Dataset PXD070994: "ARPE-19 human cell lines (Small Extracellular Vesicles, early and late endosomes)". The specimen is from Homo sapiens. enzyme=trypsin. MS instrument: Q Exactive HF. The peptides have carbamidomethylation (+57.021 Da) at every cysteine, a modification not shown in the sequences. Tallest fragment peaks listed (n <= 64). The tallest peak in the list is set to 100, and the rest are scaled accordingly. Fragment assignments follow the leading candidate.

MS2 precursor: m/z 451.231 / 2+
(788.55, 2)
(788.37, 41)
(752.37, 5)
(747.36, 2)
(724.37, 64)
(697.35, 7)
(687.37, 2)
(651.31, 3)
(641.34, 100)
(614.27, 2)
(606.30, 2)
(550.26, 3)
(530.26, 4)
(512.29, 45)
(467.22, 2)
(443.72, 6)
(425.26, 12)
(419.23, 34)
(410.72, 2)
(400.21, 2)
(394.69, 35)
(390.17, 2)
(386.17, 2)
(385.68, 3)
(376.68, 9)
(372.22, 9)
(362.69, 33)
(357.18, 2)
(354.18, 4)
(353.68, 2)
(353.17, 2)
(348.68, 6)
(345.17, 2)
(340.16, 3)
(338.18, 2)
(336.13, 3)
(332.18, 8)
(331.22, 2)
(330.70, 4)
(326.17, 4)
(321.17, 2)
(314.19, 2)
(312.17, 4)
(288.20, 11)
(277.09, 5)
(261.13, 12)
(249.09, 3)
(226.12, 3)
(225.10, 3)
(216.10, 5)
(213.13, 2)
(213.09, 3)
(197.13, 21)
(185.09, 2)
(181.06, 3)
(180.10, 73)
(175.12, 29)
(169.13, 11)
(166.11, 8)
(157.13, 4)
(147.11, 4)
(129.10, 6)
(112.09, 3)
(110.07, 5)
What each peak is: y1 +R = 175.12; y2 +L = 288.20; y3 +H = 425.26; y4 +S = 512.29; y5 +E = 641.34; y5^2+ = 321.17; y6 +M(ox) = 788.37; y6^2+ = 394.69; b2 +IM(ox) = 261.13; b3 +E = 390.17; y5-H2O^2+ = 312.17; y6-CH4SO = 724.37; y6-CH4SO^2+ = 362.69; y6-H2O^2+ = 385.68; y6-NH3^2+ = 386.17; b2-CH4SO = 197.13; b3-CH4SO = 326.17; b5-CH4SO = 550.26; prec-CH4SO^2+ = 419.23; internal SH = 225.10; internal M(ox)E-CO = 249.09; internal M(ox)E = 277.09; internal SHL = 338.18; imm H = 110.07; imm R-NH3 = 112.09
Best match: IM(ox)ESHLR
Confidence in the match: secure, 99%
Chemical formula: C37H64N12O12S
Calculated monoisotopic mass: 900.4487 Da
Explained intensity: 68%
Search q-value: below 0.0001
Protein's organism: Homo sapiens
Observed mass: 900.447 Da
Order taken from the database: none